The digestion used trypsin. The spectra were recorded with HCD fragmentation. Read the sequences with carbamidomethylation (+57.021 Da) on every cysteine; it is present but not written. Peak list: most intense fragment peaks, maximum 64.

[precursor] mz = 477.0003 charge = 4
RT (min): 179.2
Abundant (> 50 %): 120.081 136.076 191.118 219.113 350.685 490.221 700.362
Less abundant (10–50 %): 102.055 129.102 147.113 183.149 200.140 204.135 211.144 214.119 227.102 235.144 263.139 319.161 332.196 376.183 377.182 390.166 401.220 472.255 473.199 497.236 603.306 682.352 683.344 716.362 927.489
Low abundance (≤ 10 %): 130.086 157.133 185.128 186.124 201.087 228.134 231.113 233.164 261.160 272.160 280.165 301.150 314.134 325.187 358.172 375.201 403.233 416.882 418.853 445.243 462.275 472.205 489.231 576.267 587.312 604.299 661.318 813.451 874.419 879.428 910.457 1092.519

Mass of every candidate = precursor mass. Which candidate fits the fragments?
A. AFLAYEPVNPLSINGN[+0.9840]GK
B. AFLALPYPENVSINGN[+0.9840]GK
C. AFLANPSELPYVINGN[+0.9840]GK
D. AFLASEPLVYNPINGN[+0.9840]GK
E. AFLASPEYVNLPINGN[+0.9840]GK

E, sequence AFLASPEYVNLPINGN[+0.9840]GK. For the b and y ions, the match counts are 9 for A, 9 for B, 9 for C, 13 for D and 16 for E.

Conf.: 98%
Matched peaks:
147.11  y(1)
204.14  y(2)
319.16  y(3)
376.18  y(4)
490.22  y(5)
603.31  y(6)
700.36  y(7)
350.69  y(7)^2
813.45  y(8)
927.49  y(9)
219.11  b(2)
332.20  b(3)
403.23  b(4)
587.31  b(6)
716.36  b(7)
879.43  b(8)
129.10  y(1)-18
130.09  y(1)-17
186.12  y(2)-18
301.15  y(3)-18
358.17  y(4)-18
473.20  y(5)-17
910.46  y(9)-17
472.26  b(5)-18
191.12  a(2)
157.13  int(LA-28)
183.15  int(LP-28)
185.13  int(LA)
200.14  int(NL-28)
211.14  int(LP)
214.12  int(VN)
227.10  int(PE)
228.13  int(NL)
233.16  int(FL-28)
235.14  int(YV-28)
261.16  int(FL)
263.14  int(YV)
272.16  int(LAS)
314.13  int(SPE)
325.19  int(NLP)
377.18  int(YVN)
390.17  int(PEY)
489.23  int(PEYV)
497.24  int(PINGN[+0.9840])
102.06  imm. E
120.08  imm. F
136.08  imm. Y